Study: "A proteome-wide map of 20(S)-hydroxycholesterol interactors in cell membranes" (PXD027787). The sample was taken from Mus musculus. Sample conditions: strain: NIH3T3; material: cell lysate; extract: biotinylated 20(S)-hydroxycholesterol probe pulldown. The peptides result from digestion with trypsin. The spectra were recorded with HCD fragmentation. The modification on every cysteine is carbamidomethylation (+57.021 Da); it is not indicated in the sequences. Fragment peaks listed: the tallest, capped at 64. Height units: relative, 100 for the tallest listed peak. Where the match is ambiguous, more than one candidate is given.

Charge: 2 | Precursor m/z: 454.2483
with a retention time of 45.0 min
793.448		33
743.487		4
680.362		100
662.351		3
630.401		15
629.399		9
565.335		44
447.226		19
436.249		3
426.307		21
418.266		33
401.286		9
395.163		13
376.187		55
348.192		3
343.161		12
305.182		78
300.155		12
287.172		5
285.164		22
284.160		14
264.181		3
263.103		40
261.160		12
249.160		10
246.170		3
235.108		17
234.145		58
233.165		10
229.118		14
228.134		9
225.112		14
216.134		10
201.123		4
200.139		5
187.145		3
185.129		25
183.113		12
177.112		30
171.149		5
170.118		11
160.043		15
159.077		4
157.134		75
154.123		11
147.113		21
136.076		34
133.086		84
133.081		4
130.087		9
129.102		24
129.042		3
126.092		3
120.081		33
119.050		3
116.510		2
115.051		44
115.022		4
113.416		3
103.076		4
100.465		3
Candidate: (carb)-ALDFIASK, high
Mods: carbamylation on the N-terminus | Chemical formula: C41H66N10O13 | Calculated monoisotopic mass: 906.4811 Da | Error: +1.1 ppm | Bond coverage: 7 of 7 | Order not fixed by the main ion series: none
Peak labels: 147.113 [y(1)] | 234.145 [y(2)] | 305.182 [y(3)] | 418.266 [y(4)] | 565.335 [y(5)] | 680.362 [y(6)] | 793.448 [y(7)] | 115.051 [b(1)] | 228.134 [b(2)] | 343.161 [b(3)] | 129.102 [y(1)-H2O] | 130.087 [y(1)-NH3] | 216.134 [y(2)-H2O] | 287.172 [y(3)-H2O] | 201.123 [y(4)-NH3++] | 662.351 [y(6)-H2O] | 200.139 [a(2)] | 157.134 [int IA-CO] | 159.077 [int AS] | 185.129 [int IA] | 229.118 [int LD] | 233.165 [int FI-CO] | 235.108 [int DF-CO] | 261.160 [int FI] | 263.103 [int DF] | 376.187 [int LDF] | 447.226 [int DFIA] | 120.081 [F immonium]